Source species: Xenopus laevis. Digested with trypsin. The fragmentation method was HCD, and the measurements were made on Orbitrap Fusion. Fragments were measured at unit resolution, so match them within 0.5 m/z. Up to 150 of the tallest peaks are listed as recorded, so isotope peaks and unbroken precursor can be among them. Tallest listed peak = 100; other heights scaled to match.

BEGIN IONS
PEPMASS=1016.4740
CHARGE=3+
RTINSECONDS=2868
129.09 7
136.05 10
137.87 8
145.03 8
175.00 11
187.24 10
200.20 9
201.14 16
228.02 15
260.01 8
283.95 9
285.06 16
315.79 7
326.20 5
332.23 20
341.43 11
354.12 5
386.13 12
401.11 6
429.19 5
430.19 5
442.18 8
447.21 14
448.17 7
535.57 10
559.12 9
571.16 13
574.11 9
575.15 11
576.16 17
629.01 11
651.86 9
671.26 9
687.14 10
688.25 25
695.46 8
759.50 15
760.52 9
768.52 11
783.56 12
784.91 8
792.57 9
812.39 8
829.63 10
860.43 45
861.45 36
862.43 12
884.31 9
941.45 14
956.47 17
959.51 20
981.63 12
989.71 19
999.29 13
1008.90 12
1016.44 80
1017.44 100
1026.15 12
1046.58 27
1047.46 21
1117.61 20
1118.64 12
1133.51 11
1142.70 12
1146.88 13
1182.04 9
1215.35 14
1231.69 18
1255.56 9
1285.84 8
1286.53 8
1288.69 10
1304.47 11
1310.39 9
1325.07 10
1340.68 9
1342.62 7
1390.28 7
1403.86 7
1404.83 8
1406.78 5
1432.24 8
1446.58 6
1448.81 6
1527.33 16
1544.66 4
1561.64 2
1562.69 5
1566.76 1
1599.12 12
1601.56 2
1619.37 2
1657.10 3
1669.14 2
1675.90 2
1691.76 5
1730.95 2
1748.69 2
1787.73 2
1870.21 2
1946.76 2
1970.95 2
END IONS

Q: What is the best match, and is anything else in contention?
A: NLGTPSEQESTAAAEDGSANASVTAIQDQGK, 0.99

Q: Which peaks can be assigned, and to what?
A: y8 at 860.43, y10 at 1046.58, y6 at 688.25, y10 isotope at 1047.46, y11 at 1117.61, y3 at 332.23, y9 at 959.51, y12 at 1231.69, b9 at 956.47, b3 at 285.06, y7 at 759.50, b2 at 228.02, y4 at 447.21, b4 at 386.13, y11 isotope at 1118.64, y5 at 575.15, y13 2+ at 651.86, y7 isotope at 760.52, b16-H2O 2+ at 792.57, y6-NH3 or a7 at 671.26, a2 at 200.20, b14-NH3 at 1340.68, y14 2+ at 695.46, b13 at 1286.53, y1-H2O at 129.09, y15 at 1446.58, y4-H2O at 429.19, b16 at 1601.56, y16 at 1561.64